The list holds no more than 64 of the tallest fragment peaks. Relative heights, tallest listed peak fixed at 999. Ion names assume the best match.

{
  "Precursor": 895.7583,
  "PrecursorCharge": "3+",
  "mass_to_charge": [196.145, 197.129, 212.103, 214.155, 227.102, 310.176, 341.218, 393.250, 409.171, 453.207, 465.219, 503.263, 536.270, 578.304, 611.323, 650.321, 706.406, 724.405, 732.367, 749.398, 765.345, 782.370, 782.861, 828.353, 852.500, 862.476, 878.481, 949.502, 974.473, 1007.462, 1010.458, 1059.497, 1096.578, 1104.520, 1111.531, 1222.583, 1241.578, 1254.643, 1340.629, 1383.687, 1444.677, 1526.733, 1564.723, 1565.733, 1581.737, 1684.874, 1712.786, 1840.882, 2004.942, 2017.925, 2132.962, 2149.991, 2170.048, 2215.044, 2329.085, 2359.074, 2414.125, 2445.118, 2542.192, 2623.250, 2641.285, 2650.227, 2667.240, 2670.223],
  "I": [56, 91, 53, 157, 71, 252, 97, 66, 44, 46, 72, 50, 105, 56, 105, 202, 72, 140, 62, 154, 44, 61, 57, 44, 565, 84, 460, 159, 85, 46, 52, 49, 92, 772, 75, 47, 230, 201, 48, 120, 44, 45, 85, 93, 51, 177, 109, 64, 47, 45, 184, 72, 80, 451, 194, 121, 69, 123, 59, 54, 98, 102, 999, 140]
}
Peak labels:
212.103 → NP internal
214.155 → a2
227.102 → PE internal
310.176 → y2
453.207 → b4-H2O
503.263 → PNYK internal
536.270 → y4
765.345 → y6
782.370 → b13-H2O++
782.861 → b13-NH3++
828.353 → b7-NH3
1007.462 → y8
1059.497 → y17++
1104.520 → y9
1241.578 → y10
1444.677 → b12
1526.733 → y12
1564.723 → b13-NH3
1565.733 → b13-NH3 13C
1581.737 → b13
1712.786 → y14
1840.882 → y15
2017.925 → b17-H2O
2132.962 → b18-NH3
2149.991 → b18
2215.044 → y18
2329.085 → y19
2359.074 → b20-NH3
Best hit: QIDNPNYKGEWVHPEIDNPEYK (confidence 99%)
Modified residues: none; Share of listed intensity explained: 41%; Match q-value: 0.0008; Protein: Calreticulin (NEMVEDRAFT_v1g61368, A7RK57); Position in protein: 250-271; Species: Nematostella vectensis; Observed mass: 2684.253 Da; Stretches of unproven order: Q1-D3, N6-Y7, G9-E10, W11-V12, E15-I16, D17-N18, P19-E20, Y21-K22

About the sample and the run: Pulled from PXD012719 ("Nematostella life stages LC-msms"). The sample was obtained from Nematostella vectensis. The peptides come from proteins digested with trypsin. What were the spectra measured on? Q Exactive. Processing: isotope clusters collapsed and converted to charge 1; other peaks left as measured.